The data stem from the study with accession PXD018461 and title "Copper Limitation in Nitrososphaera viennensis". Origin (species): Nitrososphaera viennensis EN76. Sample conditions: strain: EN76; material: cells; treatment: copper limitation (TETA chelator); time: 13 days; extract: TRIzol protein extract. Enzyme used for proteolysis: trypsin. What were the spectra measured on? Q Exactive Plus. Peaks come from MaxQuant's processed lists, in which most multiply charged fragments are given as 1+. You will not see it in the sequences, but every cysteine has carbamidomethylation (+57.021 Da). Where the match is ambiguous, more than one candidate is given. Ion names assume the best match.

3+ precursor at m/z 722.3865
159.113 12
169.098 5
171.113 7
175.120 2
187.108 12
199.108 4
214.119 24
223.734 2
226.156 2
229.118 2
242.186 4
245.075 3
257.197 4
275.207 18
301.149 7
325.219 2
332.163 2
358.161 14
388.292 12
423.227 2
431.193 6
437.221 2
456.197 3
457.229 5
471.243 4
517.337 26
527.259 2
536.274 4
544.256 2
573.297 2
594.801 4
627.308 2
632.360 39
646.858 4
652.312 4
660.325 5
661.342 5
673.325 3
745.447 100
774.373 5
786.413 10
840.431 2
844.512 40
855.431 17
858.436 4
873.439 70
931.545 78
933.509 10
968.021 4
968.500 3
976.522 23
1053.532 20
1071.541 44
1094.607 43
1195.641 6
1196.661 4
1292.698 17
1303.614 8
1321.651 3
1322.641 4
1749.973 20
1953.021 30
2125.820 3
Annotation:
| m/z | ion |
|---|---|
| 275.207 | y2 +KK |
| 388.292 | y3 +L |
| 517.337 | y4 +E |
| 632.360 | y5 +D |
| 745.447 | y6 +I |
| 844.512 | y7 +V |
| 931.545 | y8 +S |
| 1094.607 | y9 +Y |
| 1292.698 | y11 +PT |
| 646.858 | y11 2+ |
| 1749.973 | y15 |
| 976.522 | y17 2+ +SD |
| 214.119 | b3 +GGV |
| 301.149 | b4 +S |
| 673.325 | b7 +DTR |
| 786.413 | b8 +L |
| 873.439 | b9 +S |
| 437.221 | b9 2+ |
| 1071.541 | b11 +PT |
| 536.274 | b11 2+ |
| 257.197 | y2-H2O |
| 855.431 | b9-H2O |
| 1053.532 | b11-H2O |
| 1303.614 | b13-H2O |
| 652.312 | b13-H2O 2+ |
| 159.113 | internal VS-CO |
| 169.098 | internal VS-H2O |
| 171.113 | internal PT-CO |
| 187.108 | internal VS |
| 199.108 | internal PT |
| 229.118 | internal ID |
| 242.186 | internal LK |
| 245.075 | internal DE |
| 358.161 | internal IDE |
| 457.229 | internal VIDE |
| 471.243 | internal IDEL |
Suggested sequence: GGVSDTRLSPTYSVIDELKK (prob. 99%)
Modifications: none | Theoretical neutral mass: 2164.1376 Da | Mass error: +0.0 ppm | Share of listed intensity explained: 85% | Source protein: UDP-N-acetyl-D-mannosamine dehydrogenase (NVIE_027330, A0A060HPE7) | Protein positions: 350-369 | Organism: Nitrososphaera viennensis | Precursor neutral mass: 2164.138 Da